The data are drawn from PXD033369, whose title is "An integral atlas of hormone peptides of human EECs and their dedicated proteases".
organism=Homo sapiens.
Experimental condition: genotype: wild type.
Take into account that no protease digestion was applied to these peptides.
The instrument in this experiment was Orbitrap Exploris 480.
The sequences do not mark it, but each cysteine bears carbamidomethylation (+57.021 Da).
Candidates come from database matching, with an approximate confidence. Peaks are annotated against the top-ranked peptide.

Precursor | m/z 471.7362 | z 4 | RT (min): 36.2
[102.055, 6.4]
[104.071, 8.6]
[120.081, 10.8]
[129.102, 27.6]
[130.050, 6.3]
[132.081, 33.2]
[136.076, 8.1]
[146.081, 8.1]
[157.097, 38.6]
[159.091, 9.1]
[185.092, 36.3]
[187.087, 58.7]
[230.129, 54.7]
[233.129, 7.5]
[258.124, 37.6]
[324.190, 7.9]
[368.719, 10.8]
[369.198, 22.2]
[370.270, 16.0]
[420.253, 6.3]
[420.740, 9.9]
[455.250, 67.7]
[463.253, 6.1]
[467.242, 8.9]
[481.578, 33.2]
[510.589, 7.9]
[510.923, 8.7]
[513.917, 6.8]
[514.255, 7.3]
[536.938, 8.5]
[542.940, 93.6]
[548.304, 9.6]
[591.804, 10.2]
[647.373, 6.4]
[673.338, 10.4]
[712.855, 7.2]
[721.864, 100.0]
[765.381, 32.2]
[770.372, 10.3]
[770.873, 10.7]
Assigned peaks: 548.304 is y5; 647.373 is y6 +V; 324.190 is y6++; 591.804 is y10++; 673.338 is y11++ +Y; 721.864 is y12++ +P; 481.578 is y12+++; 765.381 is y13++ +S; 510.589 is y13+++; 542.940 is y14+++ +P; 258.124 is b2 +AW; 712.855 is y12-H2O++; 230.129 is a2; 157.097 is internal-PS-CO; 185.092 is internal-PS; 102.055 is Imm-E; 136.076 is Imm-Y; 159.091 is Imm-W; 510.923 is y13+++ isotope
Rank 1: AWPSPYKDYEVKKEGS (probable)
PTMs: none; Monoisotopic mass: 1882.9101 Da; Precursor error: +2.9 ppm; Bonds covered: 7 of 15; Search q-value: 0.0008; From protein: Retinoic acid-induced protein 3 (GPRC5A, Q8NFJ5); Protein positions: 342-357; Protein's organism: Homo sapiens; Neutral mass: 1882.916 Da; Residues the ladder does not order: A1-W2, K7-E10, K12-S16